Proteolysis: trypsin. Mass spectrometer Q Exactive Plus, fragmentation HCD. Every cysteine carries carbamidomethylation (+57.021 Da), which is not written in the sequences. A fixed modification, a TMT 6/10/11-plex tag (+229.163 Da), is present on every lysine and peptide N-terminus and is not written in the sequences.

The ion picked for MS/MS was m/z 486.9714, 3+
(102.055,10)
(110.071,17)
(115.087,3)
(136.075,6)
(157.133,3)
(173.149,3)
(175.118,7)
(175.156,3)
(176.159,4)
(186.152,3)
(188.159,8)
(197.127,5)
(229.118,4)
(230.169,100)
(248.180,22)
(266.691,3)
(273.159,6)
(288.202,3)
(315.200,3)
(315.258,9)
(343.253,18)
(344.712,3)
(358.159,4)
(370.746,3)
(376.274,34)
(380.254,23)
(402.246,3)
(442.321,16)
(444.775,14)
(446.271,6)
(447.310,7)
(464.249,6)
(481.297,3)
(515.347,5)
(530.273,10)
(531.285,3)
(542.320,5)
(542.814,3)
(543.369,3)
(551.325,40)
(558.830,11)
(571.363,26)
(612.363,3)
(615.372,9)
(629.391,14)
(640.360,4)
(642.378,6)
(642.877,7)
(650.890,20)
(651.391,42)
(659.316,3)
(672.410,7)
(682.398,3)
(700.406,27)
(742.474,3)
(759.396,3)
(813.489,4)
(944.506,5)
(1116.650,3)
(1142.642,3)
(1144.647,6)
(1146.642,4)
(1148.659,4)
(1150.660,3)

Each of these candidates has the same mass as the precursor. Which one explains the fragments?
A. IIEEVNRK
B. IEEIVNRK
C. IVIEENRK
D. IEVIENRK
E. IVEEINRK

Select E (IVEEINRK). The b and y ion matches total 7 for A, 7 for B, 8 for C, 9 for D and 12 for E.

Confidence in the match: 99%
Peak annotations:
mz,ion
230.169,cleaved tag
376.274,y_1
700.406,b_4
571.363,b_3
380.254,y_4²⁺
343.253,b_1
442.321,b_2
444.775,y_5²⁺
629.391,y_3-NH3
558.830,y_7²⁺
102.055,imm E
315.258,a_1
672.410,a_4
515.347,y_2-NH3
542.320,b_7²⁺
813.489,b_5
358.159,internal VEE
543.369,a_3
1116.650,y_7
742.474,y_4-NH3
315.200,y_3-NH3²⁺
266.691,y_2²⁺
481.297,p-NH3³⁺
682.398,b_4-H2O